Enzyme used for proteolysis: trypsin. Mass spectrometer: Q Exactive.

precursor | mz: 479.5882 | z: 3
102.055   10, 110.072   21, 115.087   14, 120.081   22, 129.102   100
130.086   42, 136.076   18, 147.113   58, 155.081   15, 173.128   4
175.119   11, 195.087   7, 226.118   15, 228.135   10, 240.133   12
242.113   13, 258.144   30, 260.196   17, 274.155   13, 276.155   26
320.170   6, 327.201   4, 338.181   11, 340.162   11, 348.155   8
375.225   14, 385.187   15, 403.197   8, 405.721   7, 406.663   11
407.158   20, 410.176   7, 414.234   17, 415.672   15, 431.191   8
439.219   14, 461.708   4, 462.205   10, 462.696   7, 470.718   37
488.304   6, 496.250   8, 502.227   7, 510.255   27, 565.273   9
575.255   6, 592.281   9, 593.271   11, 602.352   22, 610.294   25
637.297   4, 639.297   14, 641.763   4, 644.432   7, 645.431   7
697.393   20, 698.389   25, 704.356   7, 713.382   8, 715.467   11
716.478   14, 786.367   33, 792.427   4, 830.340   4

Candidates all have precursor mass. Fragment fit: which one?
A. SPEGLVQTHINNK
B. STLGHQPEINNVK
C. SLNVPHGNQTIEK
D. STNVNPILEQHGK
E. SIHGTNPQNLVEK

E - SIHGTNPQNLVEK.

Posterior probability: 0.99
Ion assignments:
102.055 → Imm-E
110.072 → Imm-H
129.102 → y1-H2O
130.086 → y1-NH3
147.113 → y1
173.128 → a2
258.144 → y2-H2O
276.155 → y2
320.170 → b3-H2O
327.201 → NLV internal
338.181 → b3
340.162 → NPQ internal
375.225 → y3
405.721 → y7-NH3++
410.176 → HGTN internal
414.234 → y7++
488.304 → y4
496.250 → b5
592.281 → b6-H2O
593.271 → b6-NH3
602.352 → y5
610.294 → b6
713.382 → y6-NH3